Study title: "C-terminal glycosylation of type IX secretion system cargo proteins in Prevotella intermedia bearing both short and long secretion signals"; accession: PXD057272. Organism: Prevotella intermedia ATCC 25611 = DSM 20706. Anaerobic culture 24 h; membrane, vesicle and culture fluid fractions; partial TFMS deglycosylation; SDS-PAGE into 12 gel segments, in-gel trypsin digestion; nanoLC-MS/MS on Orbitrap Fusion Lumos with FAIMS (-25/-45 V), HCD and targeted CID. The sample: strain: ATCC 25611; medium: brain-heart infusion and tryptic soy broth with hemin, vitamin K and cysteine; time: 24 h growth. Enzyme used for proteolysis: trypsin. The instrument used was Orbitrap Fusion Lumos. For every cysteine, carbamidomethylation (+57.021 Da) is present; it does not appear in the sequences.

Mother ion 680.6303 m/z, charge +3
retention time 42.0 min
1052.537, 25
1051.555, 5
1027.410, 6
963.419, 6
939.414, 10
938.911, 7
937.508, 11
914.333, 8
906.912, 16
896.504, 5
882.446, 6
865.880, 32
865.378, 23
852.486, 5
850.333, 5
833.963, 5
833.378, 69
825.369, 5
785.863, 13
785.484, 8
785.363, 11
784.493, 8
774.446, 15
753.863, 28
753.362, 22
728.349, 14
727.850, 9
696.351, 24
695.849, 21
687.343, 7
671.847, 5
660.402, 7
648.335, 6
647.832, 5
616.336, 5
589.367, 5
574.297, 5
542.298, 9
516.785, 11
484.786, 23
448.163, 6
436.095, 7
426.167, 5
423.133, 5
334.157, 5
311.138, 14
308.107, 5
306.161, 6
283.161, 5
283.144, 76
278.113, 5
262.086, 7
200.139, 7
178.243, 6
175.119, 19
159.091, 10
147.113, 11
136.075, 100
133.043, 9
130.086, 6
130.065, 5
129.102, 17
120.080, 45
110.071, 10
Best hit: YFCDCFDAIQEM[Oxidation]IRR
Certainty: firm
Formula: C87H130N24O27S3; Theoretical neutral mass: 2038.8699 Da; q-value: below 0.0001; Protein: Phosphoribosylformylglycinamidine synthase (purL, A0A2G8IAN7); Species: Prevotella intermedia; Order not fixed by the main ion series: A8-R14
Annotated peaks:
y1: 175.12
y8^2: 516.79
y9^2: 574.30
y10^2: 647.83
y11^2: 727.85
y12^2: 785.36
y13^2: 865.38
y14^2: 938.91
b2: 311.14
y8-CH4SO^2: 484.79
y9-CH4SO^2: 542.30
y11-CH4SO^2: 695.85
y12-CH4SO^2: 753.36
y13-CH4SO^2: 833.38
y14-CH4SO^2: 906.91
a2: 283.14
internal FCD: 423.13
internal CDC: 436.10
immonium F: 120.08
immonium C(cam): 133.04
immonium Y: 136.08
y10^2 13C: 648.34
y11-CH4SO^2 13C: 696.35
y11^2 13C: 728.35
y12-CH4SO^2 13C: 753.86
y12^2 13C: 785.86
y13^2 13C: 865.88
y14^2 13C: 939.41